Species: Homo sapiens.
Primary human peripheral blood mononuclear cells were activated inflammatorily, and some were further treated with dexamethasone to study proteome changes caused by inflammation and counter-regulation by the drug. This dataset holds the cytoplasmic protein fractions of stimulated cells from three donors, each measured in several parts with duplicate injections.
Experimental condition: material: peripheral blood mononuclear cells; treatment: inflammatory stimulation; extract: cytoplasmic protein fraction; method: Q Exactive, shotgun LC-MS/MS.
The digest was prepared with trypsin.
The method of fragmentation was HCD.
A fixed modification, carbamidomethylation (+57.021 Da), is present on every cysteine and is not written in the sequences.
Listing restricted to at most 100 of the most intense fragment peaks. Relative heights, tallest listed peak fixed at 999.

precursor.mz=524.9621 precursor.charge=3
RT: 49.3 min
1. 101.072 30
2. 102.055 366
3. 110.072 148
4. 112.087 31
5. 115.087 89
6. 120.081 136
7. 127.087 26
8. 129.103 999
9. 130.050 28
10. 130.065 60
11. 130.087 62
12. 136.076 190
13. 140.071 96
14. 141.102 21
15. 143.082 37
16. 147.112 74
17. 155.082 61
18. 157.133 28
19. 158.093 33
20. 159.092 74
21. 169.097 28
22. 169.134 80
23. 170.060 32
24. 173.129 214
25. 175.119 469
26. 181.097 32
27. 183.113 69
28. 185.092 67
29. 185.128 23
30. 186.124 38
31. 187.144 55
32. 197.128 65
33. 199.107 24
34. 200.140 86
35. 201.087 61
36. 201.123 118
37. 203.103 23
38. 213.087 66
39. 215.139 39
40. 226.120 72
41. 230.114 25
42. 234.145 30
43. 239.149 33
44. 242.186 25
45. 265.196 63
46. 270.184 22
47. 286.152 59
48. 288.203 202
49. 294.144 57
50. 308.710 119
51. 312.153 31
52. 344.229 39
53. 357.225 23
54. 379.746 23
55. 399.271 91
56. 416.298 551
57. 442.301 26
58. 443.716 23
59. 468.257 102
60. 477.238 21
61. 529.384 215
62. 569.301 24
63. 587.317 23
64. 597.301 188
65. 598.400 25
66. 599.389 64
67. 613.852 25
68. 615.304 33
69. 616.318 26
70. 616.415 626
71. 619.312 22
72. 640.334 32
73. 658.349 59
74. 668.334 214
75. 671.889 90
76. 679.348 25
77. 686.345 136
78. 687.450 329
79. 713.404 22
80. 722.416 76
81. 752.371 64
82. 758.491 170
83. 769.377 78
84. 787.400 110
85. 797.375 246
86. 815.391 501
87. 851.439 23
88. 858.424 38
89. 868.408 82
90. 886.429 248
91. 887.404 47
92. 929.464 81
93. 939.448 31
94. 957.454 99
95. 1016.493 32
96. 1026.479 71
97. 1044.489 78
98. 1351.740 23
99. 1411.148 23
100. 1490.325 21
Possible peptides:
1. ETVREAEAASIKIR 99%
Modifications: none | Chemical formula: C66H117N21O23 | Calculated mass: 1571.8631 Da | Intensity explained: 67% | Backbone bonds with an ion: 11 of 13 | Protein: Vinculin (VCL, P18206) | Residues: 1104-1117 | Order not shown by the fragments: V3-E5
Interpreted peaks: 175.12 (y1) | 288.20 (y2) | 416.30 (y3) | 529.38 (y4) | 265.20 (y4^2+) | 616.42 (y5) | 308.71 (y5^2+) | 687.45 (y6) | 344.23 (y6^2+) | 758.49 (y7) | 379.75 (y7^2+) | 671.89 (y12^2+) | 722.42 (y13^2+) | 615.30 (b5) | 686.35 (b6) | 815.39 (b7) | 886.43 (b8) | 443.72 (b8^2+) | 957.45 (b9) | 1044.49 (b10) | 158.09 (y1-17) | 399.27 (y3-17) | 200.14 (y3-17^2+) | 598.40 (y5-18) | 599.39 (y5-17) | 613.85 (y11-17^2+) | 713.40 (y13-18^2+) | 213.09 (b2-18) | 312.15 (b3-18) | 468.26 (b4-18) | 597.30 (b5-18) | 668.33 (b6-18) | 797.38 (b7-18) | 868.41 (b8-18) | 939.45 (b9-18) | 1026.48 (b10-18) | 102.06 (a1) | 203.10 (a2) | 587.32 (a5) | 658.35 (a6) | 929.46 (a9) | 1016.49 (a10) | 115.09 (int AA-28) | 143.08 (int AA) | 173.13 (int TV-28) | 183.11 (int TV-18) | 201.09 (int EA) | 201.12 (int TV) | 230.11 (int AAS) | 242.19 (int IK) | 286.15 (int RE) | 357.23 (int TVR) | 442.30 (int SIKI) | 112.09 (Imm-R-17)